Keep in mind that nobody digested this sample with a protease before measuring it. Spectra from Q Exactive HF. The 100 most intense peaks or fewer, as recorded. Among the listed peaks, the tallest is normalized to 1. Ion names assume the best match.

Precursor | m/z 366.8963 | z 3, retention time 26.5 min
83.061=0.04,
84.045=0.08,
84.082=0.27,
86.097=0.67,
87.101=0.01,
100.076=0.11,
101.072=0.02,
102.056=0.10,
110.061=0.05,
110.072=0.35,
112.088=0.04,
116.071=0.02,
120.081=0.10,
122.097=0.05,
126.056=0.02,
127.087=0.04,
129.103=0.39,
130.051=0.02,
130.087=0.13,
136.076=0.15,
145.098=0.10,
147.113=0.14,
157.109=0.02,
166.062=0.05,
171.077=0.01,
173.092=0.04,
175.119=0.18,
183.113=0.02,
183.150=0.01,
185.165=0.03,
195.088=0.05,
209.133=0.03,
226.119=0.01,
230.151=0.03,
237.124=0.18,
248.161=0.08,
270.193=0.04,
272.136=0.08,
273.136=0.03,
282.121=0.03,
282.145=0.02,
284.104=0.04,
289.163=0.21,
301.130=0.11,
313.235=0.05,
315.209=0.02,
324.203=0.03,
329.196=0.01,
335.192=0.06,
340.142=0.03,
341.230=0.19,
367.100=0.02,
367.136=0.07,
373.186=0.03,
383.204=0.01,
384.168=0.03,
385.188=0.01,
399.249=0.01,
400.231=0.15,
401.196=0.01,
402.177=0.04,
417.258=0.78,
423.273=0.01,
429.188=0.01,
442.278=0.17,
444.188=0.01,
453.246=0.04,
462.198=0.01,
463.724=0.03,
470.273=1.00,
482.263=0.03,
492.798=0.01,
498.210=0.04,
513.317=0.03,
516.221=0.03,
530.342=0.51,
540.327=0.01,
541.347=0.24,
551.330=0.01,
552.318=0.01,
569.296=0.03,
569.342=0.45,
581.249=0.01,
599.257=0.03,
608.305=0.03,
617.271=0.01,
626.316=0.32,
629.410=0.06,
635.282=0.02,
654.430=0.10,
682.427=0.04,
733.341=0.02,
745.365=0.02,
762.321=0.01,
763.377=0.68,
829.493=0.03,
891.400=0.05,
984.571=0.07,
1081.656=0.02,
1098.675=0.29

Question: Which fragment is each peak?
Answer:
175.119 → y1
289.163 → y2
417.258 → y3
209.133 → y3(2+)
530.342 → y4
629.410 → y5
315.209 → y5(2+)
829.493 → y7
270.193 → b2
341.230 → b3
470.273 → b4
569.342 → b5
682.427 → b6
157.109 → y1-18
272.136 → y2-17
399.249 → y3-18
400.231 → y3-17
513.317 → y4-17
127.087 → b2-17(2+)
324.203 → b3-17
453.246 → b4-17
551.330 → b5-18
552.318 → b5-17
313.235 → a3
442.278 → a4
541.347 → a5
654.430 → a6
1098.675 → precursor
84.045 → imm. E-18
84.082 → imm. K-17
86.097 → imm. L/I
102.056 → imm. E
112.088 → imm. R-17
87.101 → imm. L/I iso1

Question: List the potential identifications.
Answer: RLAEVIKNR [99%]
Apparently also in the isolation window: ATYHGSFSTK (3+), giving y1 147.113, b2 173.092, y2 248.161, y3 335.192, y4 482.263, y5 569.296, b6 617.271, y6 626.316, y7 763.377